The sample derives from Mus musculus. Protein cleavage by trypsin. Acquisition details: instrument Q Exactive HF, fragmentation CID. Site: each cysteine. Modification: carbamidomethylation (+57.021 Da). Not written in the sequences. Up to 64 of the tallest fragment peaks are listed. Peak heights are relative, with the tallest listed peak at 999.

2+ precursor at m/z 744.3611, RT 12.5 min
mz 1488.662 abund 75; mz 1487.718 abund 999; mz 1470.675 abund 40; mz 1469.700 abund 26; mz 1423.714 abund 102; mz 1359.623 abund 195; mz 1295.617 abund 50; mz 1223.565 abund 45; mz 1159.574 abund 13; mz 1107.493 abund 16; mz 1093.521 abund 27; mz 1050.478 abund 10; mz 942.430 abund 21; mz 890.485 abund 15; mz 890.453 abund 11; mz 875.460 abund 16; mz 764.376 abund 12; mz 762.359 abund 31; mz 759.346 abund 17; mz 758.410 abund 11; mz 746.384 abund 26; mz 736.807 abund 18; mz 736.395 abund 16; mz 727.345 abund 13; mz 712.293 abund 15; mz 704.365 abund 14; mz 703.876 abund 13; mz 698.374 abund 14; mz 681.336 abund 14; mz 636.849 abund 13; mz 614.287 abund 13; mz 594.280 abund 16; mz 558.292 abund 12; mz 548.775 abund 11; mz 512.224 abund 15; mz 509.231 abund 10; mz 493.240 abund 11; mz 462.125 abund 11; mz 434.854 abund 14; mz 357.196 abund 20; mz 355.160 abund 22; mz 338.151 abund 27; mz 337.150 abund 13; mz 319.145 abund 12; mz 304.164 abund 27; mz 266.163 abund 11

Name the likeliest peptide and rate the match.
KHEAM(ox)ITDLEER [99%]

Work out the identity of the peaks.
y2 = 304.164, y6 = 762.359, y7 = 875.460, y9 = 1093.521, y11 = 1359.623, b2 = 266.163, b8 = 942.430, b11-H2O = 1295.617, p = 1487.718

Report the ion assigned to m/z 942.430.
m/z 942.430, ion b8, the first 8 residues (KHEAMITD), charge 1+.

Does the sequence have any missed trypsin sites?
Yes: after K1 (1 in all).

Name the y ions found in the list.
y2, y6, y7, y9 and y11.

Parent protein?
Myosin-9 (Myh9, Q8VDD5), residues 1024 to 1035.